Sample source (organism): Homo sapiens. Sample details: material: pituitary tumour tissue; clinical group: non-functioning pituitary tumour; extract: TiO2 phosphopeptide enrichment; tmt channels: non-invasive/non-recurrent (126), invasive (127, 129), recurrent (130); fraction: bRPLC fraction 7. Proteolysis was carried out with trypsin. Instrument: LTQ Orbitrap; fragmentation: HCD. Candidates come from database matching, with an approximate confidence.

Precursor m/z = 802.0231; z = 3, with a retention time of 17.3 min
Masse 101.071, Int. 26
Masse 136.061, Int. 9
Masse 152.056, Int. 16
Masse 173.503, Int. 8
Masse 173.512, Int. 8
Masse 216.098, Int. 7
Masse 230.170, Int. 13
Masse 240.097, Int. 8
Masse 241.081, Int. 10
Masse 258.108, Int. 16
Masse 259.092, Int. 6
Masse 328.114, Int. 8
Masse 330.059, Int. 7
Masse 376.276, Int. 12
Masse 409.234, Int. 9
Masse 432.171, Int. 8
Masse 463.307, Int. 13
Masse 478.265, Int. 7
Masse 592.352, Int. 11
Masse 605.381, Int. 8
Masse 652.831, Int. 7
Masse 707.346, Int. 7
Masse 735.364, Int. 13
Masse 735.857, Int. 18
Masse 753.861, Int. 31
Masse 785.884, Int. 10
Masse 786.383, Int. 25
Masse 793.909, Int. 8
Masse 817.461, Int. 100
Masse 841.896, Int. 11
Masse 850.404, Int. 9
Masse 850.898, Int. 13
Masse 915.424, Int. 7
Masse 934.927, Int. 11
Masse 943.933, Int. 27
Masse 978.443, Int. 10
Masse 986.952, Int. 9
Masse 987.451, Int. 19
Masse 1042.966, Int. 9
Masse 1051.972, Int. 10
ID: SSQESGEETGSQENHPQESK(+229.16)
Estimated confidence: good, 90%
Chemical formula: C92[13C]4H151N28[15N]O43; Theoretical neutral mass: 2403.0625 Da; Mass error: -6.3 ppm; Matched intensity: 63%; Cleavages seen: 8 of 19; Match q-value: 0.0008; Protein: Secretogranin-1 (CHGB, P05060); Organism: Homo sapiens; Precursor neutral mass: 2403.047 Da
Peak labels: 101.071 -> Imm-Q; 216.098 -> internal-SQ; 230.170 -> whole tag; 240.097 -> internal-QE-H2O; 241.081 -> internal-EE-H2O; 258.108 -> internal-QE; 259.092 -> internal-EE; 376.276 -> y1; 409.234 -> y5 2+; 432.171 -> b4; 463.307 -> y2; 592.352 -> y3; 735.364 -> y11 2+; 785.884 -> y12 2+; 817.461 -> y5; 841.896 -> y13-NH3 2+; 850.404 -> y13 2+; 850.898 -> y13 2+ isotope; 934.927 -> y15-NH3 2+; 978.443 -> y16-NH3 2+; 986.952 -> y16 2+; 987.451 -> y16 2+ isotope; 1042.966 -> y17-NH3 2+